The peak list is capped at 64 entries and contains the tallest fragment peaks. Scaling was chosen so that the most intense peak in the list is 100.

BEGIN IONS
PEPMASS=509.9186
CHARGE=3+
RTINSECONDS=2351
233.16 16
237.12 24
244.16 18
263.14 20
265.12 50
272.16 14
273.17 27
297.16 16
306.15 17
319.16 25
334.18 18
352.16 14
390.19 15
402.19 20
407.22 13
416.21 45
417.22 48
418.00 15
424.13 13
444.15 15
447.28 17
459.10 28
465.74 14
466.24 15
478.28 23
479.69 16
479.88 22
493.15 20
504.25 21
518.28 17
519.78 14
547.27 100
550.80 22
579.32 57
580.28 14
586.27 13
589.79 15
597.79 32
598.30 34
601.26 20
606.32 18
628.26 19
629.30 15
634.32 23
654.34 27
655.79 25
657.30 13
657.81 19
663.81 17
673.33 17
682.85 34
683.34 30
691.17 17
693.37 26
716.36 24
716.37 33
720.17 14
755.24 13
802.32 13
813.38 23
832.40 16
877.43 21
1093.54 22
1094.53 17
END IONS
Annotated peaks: {"319.16": "y3 +DGK", "579.32": "y5 +FL", "716.37": "y6 +H", "416.21": "y7++ +D", "465.74": "y8++ +V", "1093.54": "y9 +Y", "547.27": "y9++", "597.79": "y10++ +T", "654.34": "y11++ +L", "682.85": "y12++ +G", "334.18": "b3 +YGL", "598.30": "b5 +TY", "813.38": "y7-H2O", "417.22": "b4-H2O", "580.28": "b5-H2O", "504.25": "precursor-NH3+++", "466.24": "y8++ isotope"}
Top candidate: YGLTYVDHFLDGK
Confidence: 99%
Other candidates: nothing close
Mods: none
Molecular formula: C72H102N16O21
Intensity explained: 39%
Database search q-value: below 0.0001
Residues the ladder does not order: F9-L10, D11-K13

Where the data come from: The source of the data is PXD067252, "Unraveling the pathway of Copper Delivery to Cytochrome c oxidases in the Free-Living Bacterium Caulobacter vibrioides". In terms of species, the sample is from Caulobacter vibrioides NA1000. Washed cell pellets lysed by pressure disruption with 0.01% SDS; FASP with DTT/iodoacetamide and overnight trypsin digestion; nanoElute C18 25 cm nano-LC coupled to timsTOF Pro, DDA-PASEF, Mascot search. The sample: strain: NA1000; material: whole cells. The enzyme used for digestion was trypsin. Acquired on timsTOF Pro.